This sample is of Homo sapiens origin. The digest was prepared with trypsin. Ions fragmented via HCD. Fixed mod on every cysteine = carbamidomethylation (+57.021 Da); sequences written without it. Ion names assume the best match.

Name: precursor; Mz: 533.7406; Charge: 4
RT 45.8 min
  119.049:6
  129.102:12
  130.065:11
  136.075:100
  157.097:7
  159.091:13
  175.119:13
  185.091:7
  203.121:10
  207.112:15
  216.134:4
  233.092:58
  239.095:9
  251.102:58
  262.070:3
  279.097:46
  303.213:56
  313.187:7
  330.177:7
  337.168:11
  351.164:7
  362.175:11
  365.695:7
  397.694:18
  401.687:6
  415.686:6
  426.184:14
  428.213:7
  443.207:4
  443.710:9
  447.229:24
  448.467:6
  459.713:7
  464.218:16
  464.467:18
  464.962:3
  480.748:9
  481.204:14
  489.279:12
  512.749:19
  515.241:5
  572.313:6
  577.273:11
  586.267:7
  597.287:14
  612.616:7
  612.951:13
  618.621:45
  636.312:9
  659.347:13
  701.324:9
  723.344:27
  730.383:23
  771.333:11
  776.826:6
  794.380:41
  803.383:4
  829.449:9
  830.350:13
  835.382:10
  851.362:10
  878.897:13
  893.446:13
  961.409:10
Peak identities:
- 175.119: y1 +R
- 303.213: y2 +K
- 489.279: y4 +AD
- 636.312: y5 +M(+15.99)
- 723.344: y6 +S
- 362.175: y6++
- 794.380: y7 +A
- 397.694: y7++
- 893.446: y8 +V
- 447.229: y8++
- 512.749: y9++ +M
- 577.273: y10++ +E
- 771.333: y13++ +DSW
- 835.382: y14++ +K
- 878.897: y15++ +S
- 586.267: y15+++
- 618.621: y16+++ +P
- 464.218: y16++++
- 279.097: b2 +YD
- 572.313: y5-CH4SO
- 659.347: y6-CH4SO
- 330.177: y6-CH4SO++
- 730.383: y7-CH4SO
- 365.695: y7-CH4SO++
- 829.449: y8-CH4SO
- 480.748: y9-CH4SO++
- 803.383: y14-CH4SO++
- 961.409: b8-H2O
- 481.204: b8-H2O++
- 251.102: a2
- 157.097: int. PS-CO
- 185.091: int. PS
- 216.134: int. SK
- 313.187: int. PSK
- 428.213: int. DPSK
- 701.324: int. PSKDSW
- 136.075: imm Y
- 159.091: imm W
- 464.467: y16++++ iso1
Putative IDs:
1. YDPSKDSWEMVASM(+15.99)ADKR (prob. 99%)
PTMs: oxidation on M14
Theoretical neutral mass: 2130.9350 Da
Error: -0.8 ppm
Intensity explained: 73%
Bonds covered: 13 of 17
Protein's organism: Homo sapiens